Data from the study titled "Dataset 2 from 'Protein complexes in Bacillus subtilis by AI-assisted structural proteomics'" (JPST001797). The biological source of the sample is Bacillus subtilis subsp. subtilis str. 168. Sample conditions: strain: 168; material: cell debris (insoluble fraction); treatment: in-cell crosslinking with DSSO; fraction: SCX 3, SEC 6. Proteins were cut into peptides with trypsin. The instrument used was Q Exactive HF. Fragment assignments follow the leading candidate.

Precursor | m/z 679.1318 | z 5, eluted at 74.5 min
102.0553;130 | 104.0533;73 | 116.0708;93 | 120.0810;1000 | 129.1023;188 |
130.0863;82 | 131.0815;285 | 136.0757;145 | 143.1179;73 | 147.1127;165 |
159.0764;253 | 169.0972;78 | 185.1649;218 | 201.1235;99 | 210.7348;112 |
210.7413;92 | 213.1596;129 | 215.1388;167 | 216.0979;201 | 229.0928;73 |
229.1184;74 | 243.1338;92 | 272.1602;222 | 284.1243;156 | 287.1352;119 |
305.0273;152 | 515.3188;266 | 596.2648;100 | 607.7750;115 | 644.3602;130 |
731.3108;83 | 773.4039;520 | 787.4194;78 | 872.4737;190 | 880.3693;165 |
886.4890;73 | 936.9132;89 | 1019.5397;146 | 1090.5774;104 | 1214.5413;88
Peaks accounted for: 147.1127: y1; 515.3188: y5; 644.3602: y6; 159.0764: b2; 272.1602: b3; 129.1023: y1-H2O; 130.0863: y1-NH3; 131.0815: a2; 284.1243: internal EGP; 287.1352: internal SQA; 102.0553: immonium E; 104.0533: immonium M; 120.0810: immonium F; 136.0757: immonium Y
Best hit: SAIANAEHNYEM[+15.9949]DANKLVISQAFVDEGPTLK - 60%; alternatively something else - 40%